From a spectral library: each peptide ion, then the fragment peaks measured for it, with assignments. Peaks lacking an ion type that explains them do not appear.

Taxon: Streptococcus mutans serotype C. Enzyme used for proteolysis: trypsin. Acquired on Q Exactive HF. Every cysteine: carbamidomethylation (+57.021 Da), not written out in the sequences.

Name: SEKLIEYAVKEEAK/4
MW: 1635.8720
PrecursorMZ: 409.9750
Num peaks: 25
129.1025 100 y1-H2O
130.0865 17 y1-NH3
136.0758 70 immonium Y
147.1130 17 y1
189.0868 17 a2
200.1394 9 y2-H2O
207.1124 16 int(YA-CO)
217.0827 7 b2
218.1502 24 y2
235.1088 12 int(YA)
302.6695 6 y5(2+)
327.1678 6 b3-H2O
329.1802 11 y3-H2O
345.1764 8 b3
387.7214 15 y7(2+)
440.2535 19 b4-H2O
469.2550 9 y8(2+)
476.2342 22 y4
524.7699 7 y9-H2O(2+)
571.3475 7 b5
587.3094 6 y5-NH3
604.3297 36 y5
703.3982 19 y6
774.4340 15 y7
937.4977 7 y8
Chance of being right: 99%